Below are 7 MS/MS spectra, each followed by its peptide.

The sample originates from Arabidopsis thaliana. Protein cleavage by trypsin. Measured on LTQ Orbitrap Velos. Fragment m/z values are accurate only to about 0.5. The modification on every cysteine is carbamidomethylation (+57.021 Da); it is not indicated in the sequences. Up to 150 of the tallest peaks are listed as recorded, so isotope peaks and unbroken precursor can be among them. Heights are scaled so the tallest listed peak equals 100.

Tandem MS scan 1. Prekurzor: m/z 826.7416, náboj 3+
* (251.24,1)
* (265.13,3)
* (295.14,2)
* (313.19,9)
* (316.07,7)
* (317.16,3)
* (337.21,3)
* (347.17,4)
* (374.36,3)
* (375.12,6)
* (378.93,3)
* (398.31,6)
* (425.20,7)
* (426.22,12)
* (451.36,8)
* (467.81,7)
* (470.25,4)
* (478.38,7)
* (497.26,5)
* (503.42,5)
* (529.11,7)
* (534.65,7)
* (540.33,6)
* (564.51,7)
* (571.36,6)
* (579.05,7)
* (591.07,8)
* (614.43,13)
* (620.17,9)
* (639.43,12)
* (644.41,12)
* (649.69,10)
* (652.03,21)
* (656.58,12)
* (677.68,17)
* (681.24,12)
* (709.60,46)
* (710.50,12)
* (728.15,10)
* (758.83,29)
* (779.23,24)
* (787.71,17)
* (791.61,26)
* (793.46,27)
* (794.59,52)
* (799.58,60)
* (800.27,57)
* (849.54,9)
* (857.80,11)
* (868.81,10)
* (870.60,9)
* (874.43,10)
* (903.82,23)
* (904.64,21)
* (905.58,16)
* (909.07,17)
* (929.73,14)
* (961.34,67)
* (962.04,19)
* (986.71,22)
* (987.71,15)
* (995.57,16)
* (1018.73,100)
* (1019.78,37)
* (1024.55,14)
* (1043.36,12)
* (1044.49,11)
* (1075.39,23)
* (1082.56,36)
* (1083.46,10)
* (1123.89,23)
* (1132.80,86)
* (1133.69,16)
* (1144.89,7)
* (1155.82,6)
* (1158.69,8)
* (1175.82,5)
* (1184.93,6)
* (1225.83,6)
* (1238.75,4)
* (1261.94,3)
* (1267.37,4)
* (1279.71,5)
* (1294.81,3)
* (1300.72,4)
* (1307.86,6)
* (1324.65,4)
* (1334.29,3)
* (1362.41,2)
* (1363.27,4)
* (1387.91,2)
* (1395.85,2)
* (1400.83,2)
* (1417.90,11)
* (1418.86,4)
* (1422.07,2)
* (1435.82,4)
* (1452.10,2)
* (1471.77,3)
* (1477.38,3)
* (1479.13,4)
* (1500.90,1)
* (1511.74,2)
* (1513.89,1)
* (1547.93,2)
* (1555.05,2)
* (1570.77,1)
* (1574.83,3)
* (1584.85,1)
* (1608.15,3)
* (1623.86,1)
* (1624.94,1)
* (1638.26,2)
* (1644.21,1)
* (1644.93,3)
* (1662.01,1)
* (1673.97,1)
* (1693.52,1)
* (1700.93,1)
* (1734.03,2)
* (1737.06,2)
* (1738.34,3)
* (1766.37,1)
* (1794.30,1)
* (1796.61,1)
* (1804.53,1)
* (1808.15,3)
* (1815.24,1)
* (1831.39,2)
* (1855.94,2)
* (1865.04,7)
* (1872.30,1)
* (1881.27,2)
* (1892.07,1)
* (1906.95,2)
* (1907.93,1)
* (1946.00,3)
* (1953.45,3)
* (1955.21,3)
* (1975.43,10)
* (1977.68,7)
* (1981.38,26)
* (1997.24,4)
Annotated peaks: 451.36 = y3, 564.51 = y4, 677.68 = y5, 791.61 = y6, 904.64 = y7, 1018.73 = y8, 1155.82 = y9, 652.03 = y10++, 1417.90 = y11, 709.60 = y11++, 758.83 = y12++, 794.59 = y13++, 903.82 = y15++, 961.34 = y16++, 1075.39 = y18++, 1175.82 = y20++, 1574.83 = b14, 1400.83 = y11-NH3, 313.19 = b3-NH3, 426.22 = b4-NH3, 540.33 = b5-H2O, 874.43 = b8-NH3, 1158.69 = b11-H2O, 1019.78 = y8 M+1, 1418.86 = y11 M+1
Sequence: QSNLDDFAAVDM[Oxidation]HNINLIYLR [99%]
Error: +0.8 ppm

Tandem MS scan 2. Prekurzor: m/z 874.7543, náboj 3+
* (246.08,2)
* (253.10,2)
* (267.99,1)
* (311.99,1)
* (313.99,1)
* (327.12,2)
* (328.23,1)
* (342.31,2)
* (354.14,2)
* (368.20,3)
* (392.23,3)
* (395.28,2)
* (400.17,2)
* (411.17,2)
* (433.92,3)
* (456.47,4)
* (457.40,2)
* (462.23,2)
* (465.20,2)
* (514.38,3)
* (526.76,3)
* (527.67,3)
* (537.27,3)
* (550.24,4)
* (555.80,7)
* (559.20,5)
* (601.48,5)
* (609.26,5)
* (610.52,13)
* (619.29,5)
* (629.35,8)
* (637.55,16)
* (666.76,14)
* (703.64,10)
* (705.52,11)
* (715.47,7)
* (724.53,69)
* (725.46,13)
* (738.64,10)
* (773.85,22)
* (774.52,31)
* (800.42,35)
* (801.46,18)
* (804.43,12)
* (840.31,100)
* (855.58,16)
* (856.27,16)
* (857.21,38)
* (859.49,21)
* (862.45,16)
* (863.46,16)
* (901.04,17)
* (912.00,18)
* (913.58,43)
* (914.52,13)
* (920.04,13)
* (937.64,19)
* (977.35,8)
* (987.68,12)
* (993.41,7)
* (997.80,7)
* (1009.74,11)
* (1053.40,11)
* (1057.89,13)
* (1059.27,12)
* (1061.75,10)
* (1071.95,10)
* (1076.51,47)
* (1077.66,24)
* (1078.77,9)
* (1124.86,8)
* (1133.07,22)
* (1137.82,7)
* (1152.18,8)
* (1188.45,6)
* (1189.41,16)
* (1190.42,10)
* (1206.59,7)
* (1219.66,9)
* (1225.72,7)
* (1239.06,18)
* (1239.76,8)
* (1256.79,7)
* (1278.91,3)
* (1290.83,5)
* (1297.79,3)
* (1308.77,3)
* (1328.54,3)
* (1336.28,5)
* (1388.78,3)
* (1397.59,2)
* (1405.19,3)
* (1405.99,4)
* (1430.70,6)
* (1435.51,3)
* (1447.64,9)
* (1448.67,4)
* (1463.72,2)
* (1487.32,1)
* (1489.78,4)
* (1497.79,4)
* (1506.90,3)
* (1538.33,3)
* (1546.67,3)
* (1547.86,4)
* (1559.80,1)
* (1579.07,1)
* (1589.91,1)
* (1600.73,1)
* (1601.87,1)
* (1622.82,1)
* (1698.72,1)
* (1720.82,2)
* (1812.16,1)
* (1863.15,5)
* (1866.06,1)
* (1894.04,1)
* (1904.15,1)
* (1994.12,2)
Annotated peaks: 800.42 = y6, 913.58 = y7, 1076.51 = y8, 1290.83 = y10, 840.31 = y13++, 997.80 = y16++, 629.35 = b5, 1219.66 = b10, 610.52 = b10++, 666.76 = b11++, 1447.64 = b12, 724.53 = b12++, 1546.67 = b13, 773.85 = b13++, 855.58 = b14++, 912.00 = b15++, 993.41 = b16++, 1189.41 = b19++, 1239.06 = b20++, 619.29 = y5-H2O, 1430.70 = b12-NH3, 715.47 = b12-H2O++, 637.55 = y5 or y10-NH3++, 801.46 = y6 M+1, 914.52 = y7 M+1, 1077.66 = y8 M+1, 1448.67 = b12 M+1
Sequence: [Acetyl]-AQSNWEADKM[Oxidation]LDVYIYDYLVK [98%]
Error: +1.9 ppm

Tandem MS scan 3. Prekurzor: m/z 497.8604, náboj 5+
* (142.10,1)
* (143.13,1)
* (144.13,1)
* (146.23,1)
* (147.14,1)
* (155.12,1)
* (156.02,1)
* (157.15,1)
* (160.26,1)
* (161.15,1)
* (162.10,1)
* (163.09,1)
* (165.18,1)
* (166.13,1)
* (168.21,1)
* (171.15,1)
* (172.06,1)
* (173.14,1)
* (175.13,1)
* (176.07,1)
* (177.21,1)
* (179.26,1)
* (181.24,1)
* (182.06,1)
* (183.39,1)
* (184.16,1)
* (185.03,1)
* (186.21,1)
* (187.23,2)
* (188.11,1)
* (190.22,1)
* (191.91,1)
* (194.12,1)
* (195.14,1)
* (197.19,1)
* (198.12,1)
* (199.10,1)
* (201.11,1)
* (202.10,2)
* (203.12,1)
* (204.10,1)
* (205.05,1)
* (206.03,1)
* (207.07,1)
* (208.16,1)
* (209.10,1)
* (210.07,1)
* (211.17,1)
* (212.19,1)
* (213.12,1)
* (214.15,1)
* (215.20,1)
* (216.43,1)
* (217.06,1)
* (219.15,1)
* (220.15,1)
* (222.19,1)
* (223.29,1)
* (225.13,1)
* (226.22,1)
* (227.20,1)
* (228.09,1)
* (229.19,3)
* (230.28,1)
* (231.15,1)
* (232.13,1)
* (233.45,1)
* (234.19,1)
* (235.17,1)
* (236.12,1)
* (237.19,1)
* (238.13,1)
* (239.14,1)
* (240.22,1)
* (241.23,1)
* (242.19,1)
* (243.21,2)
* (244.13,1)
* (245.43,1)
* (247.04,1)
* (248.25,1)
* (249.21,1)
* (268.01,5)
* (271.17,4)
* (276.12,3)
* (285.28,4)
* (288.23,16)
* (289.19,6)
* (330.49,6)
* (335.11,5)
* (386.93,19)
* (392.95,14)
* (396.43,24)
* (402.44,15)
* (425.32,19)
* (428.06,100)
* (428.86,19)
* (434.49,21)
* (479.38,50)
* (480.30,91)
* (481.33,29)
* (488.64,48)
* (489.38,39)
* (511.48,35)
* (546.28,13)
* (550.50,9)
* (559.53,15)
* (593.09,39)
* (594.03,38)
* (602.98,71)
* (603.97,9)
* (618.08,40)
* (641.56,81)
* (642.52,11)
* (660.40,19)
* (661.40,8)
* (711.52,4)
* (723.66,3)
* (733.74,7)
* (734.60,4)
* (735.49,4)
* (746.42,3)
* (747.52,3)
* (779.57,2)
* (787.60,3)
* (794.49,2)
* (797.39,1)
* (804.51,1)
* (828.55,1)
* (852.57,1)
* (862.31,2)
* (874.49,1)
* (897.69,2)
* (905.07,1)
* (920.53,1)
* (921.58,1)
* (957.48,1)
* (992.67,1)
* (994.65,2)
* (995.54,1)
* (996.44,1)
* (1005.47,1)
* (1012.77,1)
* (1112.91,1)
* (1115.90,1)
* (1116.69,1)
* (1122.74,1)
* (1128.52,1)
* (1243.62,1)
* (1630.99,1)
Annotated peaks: 288.23 = y2, 746.42 = y6, 593.09 = y9++, 641.56 = y10++, 428.06 = y10+++, 285.28 = b2, 711.52 = b6, 559.53 = b9++, 602.98 = b10++, 402.44 = b10+++, 489.38 = b12+++, 271.17 = y2-NH3, 268.01 = b2-NH3, 550.50 = b9-H2O++, 396.43 = b10-H2O+++, 511.48 = y12+++ or y8++
Sequence: QRPSEIKDYSPYFKTIEDLR [99%]
Error: +0.3 ppm

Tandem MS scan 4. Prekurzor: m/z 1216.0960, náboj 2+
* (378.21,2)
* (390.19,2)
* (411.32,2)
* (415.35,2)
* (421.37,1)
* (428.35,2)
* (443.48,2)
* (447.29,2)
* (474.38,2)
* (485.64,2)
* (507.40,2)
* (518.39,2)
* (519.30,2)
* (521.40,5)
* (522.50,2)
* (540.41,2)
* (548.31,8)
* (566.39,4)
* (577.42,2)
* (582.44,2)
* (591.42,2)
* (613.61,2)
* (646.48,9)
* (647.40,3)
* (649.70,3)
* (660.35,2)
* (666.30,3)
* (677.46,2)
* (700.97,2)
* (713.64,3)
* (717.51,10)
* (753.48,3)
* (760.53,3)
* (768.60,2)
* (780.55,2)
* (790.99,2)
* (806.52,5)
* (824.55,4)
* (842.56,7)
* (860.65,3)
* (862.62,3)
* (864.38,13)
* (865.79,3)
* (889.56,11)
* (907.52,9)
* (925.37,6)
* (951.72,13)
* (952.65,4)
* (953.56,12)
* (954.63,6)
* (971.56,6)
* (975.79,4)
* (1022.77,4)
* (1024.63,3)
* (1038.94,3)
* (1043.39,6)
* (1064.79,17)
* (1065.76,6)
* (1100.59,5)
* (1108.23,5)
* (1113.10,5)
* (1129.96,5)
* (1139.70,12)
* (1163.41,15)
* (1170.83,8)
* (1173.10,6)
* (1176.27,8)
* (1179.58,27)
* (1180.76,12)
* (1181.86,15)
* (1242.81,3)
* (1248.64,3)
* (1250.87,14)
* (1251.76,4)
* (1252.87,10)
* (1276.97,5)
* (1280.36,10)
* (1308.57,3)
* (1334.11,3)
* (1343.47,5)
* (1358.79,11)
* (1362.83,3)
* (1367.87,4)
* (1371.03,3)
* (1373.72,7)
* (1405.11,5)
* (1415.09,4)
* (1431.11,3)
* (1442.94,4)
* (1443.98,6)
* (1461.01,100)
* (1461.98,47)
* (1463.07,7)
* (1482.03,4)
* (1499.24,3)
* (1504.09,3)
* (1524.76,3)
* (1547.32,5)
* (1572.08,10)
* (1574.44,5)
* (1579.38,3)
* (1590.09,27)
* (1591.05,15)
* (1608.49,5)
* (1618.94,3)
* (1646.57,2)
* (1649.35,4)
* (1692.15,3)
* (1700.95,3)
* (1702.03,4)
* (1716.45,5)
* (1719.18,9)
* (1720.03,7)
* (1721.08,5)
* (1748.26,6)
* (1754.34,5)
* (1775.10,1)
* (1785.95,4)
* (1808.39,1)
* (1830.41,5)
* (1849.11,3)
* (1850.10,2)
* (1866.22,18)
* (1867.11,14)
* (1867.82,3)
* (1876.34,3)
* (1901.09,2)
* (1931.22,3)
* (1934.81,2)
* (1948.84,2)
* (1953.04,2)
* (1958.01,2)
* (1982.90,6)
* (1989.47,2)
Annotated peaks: 646.48 = y6, 717.51 = y7, 864.38 = y8, 951.72 = y9, 1064.79 = y10, 1179.58 = y11, 1250.87 = y12, 1461.01 = y14, 1590.09 = y15, 1719.18 = y16, 1866.22 = y17, 566.39 = b5, 713.64 = b6, 842.56 = b7, 971.56 = b8, 1181.86 = b10, 1252.87 = b11, 1367.87 = b12, 1785.95 = b16, 1442.94 = y14-H2O, 1443.98 = y14-NH3, 1572.08 = y15-H2O, 1702.03 = y16-NH3, 1849.11 = y17-NH3, 824.55 = b7-H2O, 953.56 = b8-H2O, 647.40 = y6 M+1, 952.65 = y9 M+1, 954.63 = b8-H2O M+1, 1065.76 = y10 M+1, 1180.76 = y11 M+1, 1251.76 = y12 M+1, 1461.98 = y14 M+1, 1591.05 = y15 M+1, 1720.03 = y16 M+1, 1850.10 = y17-NH3 M+1, 1867.11 = y17 M+1
Sequence: FTM[Oxidation]GLFEEPLADLSFANQLGSK [99%]
Error: -0.1 ppm

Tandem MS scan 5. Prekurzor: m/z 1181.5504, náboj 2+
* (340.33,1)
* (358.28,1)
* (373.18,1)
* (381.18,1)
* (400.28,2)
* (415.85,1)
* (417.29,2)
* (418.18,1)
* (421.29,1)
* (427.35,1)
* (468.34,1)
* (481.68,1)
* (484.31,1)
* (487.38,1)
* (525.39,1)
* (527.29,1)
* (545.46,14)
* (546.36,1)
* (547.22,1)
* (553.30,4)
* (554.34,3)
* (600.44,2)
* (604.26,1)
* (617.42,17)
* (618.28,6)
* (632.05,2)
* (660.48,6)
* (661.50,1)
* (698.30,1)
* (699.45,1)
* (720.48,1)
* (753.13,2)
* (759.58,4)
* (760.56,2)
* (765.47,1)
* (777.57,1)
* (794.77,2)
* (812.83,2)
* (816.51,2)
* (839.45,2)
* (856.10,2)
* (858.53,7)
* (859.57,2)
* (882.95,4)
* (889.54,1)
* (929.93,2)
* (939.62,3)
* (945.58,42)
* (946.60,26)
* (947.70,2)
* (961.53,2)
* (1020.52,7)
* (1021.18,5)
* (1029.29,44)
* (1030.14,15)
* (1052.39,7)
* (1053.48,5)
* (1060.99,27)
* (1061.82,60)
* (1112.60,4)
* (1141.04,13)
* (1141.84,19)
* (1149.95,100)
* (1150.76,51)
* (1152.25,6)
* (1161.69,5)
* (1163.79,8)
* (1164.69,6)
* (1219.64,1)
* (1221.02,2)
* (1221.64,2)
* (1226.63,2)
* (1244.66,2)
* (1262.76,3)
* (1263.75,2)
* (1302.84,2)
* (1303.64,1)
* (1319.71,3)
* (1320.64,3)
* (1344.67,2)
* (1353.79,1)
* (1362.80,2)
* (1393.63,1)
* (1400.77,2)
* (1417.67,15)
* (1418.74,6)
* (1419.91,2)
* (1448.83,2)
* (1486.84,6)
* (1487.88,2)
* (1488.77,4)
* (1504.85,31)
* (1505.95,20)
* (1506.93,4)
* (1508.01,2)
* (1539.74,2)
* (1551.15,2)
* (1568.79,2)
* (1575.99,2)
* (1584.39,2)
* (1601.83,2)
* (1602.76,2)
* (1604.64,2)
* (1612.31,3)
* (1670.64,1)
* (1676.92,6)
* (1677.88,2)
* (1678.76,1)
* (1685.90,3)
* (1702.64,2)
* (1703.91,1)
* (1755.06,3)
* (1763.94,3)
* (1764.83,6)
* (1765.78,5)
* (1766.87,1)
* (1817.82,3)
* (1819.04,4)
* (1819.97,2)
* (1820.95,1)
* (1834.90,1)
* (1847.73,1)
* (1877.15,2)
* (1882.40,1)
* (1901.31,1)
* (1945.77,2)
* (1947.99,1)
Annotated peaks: 545.46 = y4, 660.48 = y5, 759.58 = y6, 945.58 = y8, 1161.69 = y10, 1262.76 = y11, 1319.71 = y12, 1504.85 = y14, 753.13 = y14++, 1676.92 = y16, 1763.94 = y17, 1060.99 = y20++, 858.53 = b8, 1417.67 = b14, 1817.82 = b18, 1244.66 = y11-H2O, 1486.84 = y14-H2O, 1602.76 = y15-NH3, 1400.77 = b14-NH3, 1685.90 = b17-NH3, 546.36 = y4 M+1, 661.50 = y5 M+1, 760.56 = y6 M+1, 859.57 = b8 M+1, 946.60 = y8 M+1, 1263.75 = y11 M+1, 1320.64 = y12 M+1, 1418.74 = b14 M+1, 1505.95 = y14 M+1, 1677.88 = y16 M+1
Sequence: LQPM[Oxidation]ISGDGQGTTDGEVDKNQR [99%]
Error: -0.2 ppm

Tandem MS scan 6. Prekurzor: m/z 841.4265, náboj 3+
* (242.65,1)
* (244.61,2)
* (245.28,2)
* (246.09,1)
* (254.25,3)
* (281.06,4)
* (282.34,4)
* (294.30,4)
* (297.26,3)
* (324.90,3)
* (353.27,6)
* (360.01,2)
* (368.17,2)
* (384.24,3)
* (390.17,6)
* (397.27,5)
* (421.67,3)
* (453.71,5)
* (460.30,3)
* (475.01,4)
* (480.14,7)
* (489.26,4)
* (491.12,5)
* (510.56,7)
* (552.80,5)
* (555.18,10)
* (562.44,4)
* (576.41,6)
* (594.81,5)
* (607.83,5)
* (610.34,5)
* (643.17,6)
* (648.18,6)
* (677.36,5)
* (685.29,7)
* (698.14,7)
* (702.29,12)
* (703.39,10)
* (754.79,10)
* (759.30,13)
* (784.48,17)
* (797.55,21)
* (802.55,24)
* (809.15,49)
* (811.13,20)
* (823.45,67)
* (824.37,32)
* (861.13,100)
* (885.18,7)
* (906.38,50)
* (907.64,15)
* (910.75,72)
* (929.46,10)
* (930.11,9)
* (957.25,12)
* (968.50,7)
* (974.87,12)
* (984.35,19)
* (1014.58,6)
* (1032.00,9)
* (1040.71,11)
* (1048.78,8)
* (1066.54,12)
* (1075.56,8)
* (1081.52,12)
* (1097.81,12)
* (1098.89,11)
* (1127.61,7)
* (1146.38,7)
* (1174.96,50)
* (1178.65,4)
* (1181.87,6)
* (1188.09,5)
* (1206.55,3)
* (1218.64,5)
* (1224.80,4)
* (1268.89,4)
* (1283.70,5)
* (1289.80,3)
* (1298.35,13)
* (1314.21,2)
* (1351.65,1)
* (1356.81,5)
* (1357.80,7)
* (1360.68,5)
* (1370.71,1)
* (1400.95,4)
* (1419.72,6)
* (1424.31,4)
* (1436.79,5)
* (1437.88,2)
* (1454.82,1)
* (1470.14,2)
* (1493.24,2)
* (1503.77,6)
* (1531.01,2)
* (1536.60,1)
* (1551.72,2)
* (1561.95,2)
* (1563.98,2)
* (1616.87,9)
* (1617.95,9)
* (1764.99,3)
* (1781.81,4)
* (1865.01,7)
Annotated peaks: 460.30 = y3, 906.38 = y7, 453.71 = y7++, 754.79 = y12++, 861.13 = y14++, 910.75 = y15++, 984.35 = y16++, 1040.71 = y17++, 802.55 = b7, 1014.58 = b9, 1127.61 = b10, 607.83 = b11++, 1503.77 = b13, 1616.87 = b14, 1174.96 = b20++, 685.29 = b6-H2O, 784.48 = b7-H2O, 555.18 = b10-H2O++, 809.15 = b14++ or y6, 974.87 = b17++ or y16-H2O++, 1617.95 = b14 M+1
Sequence: EITVLFVPDLSECLPSFDVWR [99%]
Error: +0.5 ppm

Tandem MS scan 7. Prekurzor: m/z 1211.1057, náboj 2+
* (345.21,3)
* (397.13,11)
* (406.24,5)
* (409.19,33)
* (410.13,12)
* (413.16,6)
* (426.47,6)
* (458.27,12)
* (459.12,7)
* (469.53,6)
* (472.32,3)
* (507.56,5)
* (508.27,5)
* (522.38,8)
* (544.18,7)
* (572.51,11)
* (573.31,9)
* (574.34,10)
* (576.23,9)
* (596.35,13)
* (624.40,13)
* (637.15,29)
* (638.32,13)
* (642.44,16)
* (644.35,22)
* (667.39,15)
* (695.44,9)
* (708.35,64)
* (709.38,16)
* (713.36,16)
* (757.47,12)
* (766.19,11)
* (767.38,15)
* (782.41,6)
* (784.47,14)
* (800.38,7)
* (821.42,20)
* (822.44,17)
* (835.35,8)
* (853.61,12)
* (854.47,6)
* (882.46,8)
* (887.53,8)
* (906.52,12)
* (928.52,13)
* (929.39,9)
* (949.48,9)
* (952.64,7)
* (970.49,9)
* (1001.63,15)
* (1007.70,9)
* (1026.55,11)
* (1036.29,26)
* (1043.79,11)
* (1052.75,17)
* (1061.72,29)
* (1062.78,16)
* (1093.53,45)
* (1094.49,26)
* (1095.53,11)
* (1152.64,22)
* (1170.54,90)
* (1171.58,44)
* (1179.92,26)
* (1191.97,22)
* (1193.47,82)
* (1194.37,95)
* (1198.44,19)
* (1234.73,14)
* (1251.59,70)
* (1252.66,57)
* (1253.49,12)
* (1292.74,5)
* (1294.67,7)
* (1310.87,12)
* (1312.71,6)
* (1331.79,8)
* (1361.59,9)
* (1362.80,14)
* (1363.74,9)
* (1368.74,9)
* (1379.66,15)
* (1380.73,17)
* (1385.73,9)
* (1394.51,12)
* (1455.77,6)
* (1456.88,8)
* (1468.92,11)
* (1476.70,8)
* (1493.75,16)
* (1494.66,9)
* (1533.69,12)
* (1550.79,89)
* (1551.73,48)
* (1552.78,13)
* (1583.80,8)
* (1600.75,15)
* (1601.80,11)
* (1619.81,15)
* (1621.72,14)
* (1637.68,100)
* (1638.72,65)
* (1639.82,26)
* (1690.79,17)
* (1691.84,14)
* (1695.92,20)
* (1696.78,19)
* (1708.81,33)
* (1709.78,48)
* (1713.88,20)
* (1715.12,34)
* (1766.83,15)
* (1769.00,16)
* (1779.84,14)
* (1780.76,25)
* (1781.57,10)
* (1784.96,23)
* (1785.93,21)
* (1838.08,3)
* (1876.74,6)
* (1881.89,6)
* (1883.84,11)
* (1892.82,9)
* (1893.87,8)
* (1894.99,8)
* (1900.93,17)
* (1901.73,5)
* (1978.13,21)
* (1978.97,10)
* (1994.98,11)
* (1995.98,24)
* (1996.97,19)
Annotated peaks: 409.19 = y3, 522.38 = y4, 637.15 = y5, 708.35 = y6, 821.42 = y7, 949.48 = y8, 1036.29 = y9, 1093.53 = y10, 1194.37 = y11, 1251.59 = y12, 1379.66 = y13, 1493.75 = y14, 1550.79 = y15, 1637.68 = y16, 1708.81 = y17, 1779.84 = y18, 1892.82 = y19, 1061.72 = y21++, 642.44 = b6, 713.36 = b7, 784.47 = b8, 928.52 = b10, 1170.54 = b12, 1385.73 = b15, 1600.75 = b17, 1713.88 = b18, 1784.96 = b19, 1476.70 = y14-NH3, 1533.69 = y15-NH3, 1690.79 = y17-H2O, 624.40 = b6-H2O, 695.44 = b7-H2O, 767.38 = b8-NH3, 853.61 = b9-H2O, 1368.74 = b15-NH3, 1455.77 = b16-NH3, 1583.80 = b17-NH3, 1695.92 = b18-H2O, 1766.83 = b19-H2O, 1881.89 = b20-H2O, 1994.98 = b21-H2O, 1995.98 = b21-NH3, 410.13 = y3 M+1, 638.32 = y5 M+1, 709.38 = y6 M+1, 929.39 = b10 M+1, 1094.49 = y10 M+1, 1171.58 = b12 M+1, 1252.66 = y12 M+1, 1494.66 = y14 M+1, 1551.73 = y15 M+1, 1601.80 = b17 M+1, 1638.72 = y16 M+1, 1691.84 = y17-H2O M+1, 1696.78 = b18-H2O M+1, 1785.93 = b19 M+1, 1893.87 = y19 M+1, 1996.97 = b21-NH3 M+1
Sequence: VTVTQLAASGNQGTGSQIADISM[Oxidation]R [99%]
Error: +0.1 ppm